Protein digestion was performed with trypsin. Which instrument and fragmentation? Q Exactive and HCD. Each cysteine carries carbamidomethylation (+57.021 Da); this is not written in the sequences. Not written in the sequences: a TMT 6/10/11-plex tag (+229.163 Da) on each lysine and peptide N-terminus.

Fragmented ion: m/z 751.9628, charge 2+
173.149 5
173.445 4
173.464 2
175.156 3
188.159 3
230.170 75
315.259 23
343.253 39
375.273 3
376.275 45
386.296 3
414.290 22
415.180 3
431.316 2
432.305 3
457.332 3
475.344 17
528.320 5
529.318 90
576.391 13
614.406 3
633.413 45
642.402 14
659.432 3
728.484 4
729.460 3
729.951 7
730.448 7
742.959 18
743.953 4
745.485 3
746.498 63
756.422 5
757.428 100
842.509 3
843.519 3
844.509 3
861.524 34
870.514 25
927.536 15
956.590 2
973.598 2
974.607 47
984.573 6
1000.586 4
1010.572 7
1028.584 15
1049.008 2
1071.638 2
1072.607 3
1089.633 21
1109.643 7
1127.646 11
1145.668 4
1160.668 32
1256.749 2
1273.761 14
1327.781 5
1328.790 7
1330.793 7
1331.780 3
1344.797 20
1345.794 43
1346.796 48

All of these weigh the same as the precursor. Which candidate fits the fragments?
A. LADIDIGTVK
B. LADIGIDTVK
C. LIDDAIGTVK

Choose A, LADIDIGTVK.

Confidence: confident, 99%
Ion assignments: 230.170 whole tag, 315.259 a(1), 343.253 b(1), 376.275 y(1), 386.296 a(2), 414.290 b(2), 415.180 internal ADID, 457.332 y(2)-H2O, 475.344 y(2), 529.318 b(3), 576.391 y(3), 614.406 a(4), 633.413 y(4), 642.402 b(4), 728.484 y(5)-H2O, 742.959 parent-H2O²⁺, 746.498 y(5), 757.428 b(5), 843.519 y(6)-H2O, 861.524 y(6), 870.514 b(6), 927.536 b(7), 956.590 y(7)-H2O, 974.607 y(7), 1000.586 a(8), 1010.572 b(8)-H2O, 1028.584 b(8), 1072.607 y(8)-NH3, 1089.633 y(8), 1109.643 b(9)-H2O, 1127.646 b(9), 1160.668 y(9)